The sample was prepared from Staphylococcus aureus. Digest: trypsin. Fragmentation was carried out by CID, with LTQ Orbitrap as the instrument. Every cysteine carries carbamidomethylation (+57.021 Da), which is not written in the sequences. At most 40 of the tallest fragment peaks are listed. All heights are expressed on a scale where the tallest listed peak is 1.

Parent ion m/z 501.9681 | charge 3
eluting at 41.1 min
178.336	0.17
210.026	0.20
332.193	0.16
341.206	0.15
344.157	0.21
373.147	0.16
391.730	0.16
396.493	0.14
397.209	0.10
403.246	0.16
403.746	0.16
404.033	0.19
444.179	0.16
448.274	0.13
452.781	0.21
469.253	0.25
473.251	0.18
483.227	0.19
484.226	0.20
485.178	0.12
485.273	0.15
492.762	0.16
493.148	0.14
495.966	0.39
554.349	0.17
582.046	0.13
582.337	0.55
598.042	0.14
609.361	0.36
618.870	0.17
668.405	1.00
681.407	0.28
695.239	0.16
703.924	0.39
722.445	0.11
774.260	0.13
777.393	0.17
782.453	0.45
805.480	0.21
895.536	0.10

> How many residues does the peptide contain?
The peptide is 15 residues long.

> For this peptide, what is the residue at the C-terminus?
Lysine [K].

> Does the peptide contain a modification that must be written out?
No, nothing to report.

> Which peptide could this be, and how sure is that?
PAVEVILTVLHAGGK, 99%

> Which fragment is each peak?
y4 (332.193), y7^2+ (341.206), y8^2+ (391.730), b4 (397.209), y9^2+ (448.274), y5 (469.253), parent-H2O^3+ (495.966), y11^2+ (554.349), y6 (582.337), b6 (609.361), y12^2+ (618.870), y13^2+ (668.405), y7 (681.407), y14^2+ (703.924), b7 (722.445), y8 (782.453), b8-H2O (805.480), y9 (895.536)

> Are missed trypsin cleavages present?
There are none.

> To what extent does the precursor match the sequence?
The theoretical value, m/z 501.9680, yields a relative error of +0.3 ppm.